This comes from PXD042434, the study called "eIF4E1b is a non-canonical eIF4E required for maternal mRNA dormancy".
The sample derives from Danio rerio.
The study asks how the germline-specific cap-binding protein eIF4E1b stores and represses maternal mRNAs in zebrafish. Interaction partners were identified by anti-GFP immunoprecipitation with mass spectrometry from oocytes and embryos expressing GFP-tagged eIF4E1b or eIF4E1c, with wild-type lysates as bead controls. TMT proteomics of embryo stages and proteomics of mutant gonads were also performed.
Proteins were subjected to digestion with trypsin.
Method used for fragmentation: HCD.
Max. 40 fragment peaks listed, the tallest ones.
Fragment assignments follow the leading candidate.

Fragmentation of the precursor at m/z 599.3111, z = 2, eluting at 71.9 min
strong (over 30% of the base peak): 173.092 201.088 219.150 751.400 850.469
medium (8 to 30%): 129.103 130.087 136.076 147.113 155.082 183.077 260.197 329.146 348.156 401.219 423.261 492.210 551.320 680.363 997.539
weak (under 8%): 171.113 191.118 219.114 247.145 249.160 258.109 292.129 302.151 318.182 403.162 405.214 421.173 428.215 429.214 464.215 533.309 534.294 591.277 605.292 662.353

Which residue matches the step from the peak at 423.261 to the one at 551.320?
The peaks are 128.059 apart, matching glutamine (Q) with residue mass 128.059.

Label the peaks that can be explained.
147.113 (y1), 260.197 (y2), 423.261 (y3), 551.320 (y4), 680.363 (y5), 751.400 (y6), 850.469 (y7), 997.539 (y8), 201.088 (b2), 348.156 (b3), 129.103 (y1-H2O), 130.087 (y1-NH3), 533.309 (y4-H2O), 534.294 (y4-NH3), 662.353 (y5-H2O), 183.077 (b2-H2O), 429.214 (b4-H2O), 173.092 (a2), 171.113 (internal VA), 191.118 (internal AF-CO), 219.114 (internal AF), 219.150 (internal FV-CO), 247.145 (internal FV), 258.109 (internal EQ), 292.129 (internal QY), 318.182 (internal AFV), 329.146 (internal AEQ), 403.162 (internal EQY-H2O), 405.214 (internal QYL), 421.173 (internal EQY), 428.215 (internal VAEQ), 492.210 (internal AEQY), 136.076 (immonium Y)

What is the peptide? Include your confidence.
EAFVAEQYLK [99%]

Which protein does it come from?
Coatomer subunit beta' (copb2, Q6JWU7), residues 803 to 812.

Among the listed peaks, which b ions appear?
b2 and b3.

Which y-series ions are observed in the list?
y1, y2, y3, y4, y5, y6, y7 and y8.

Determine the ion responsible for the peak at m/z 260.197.
You are looking at y2 at m/z 260.197, which corresponds to the last 2 residues (LK), charge 1+.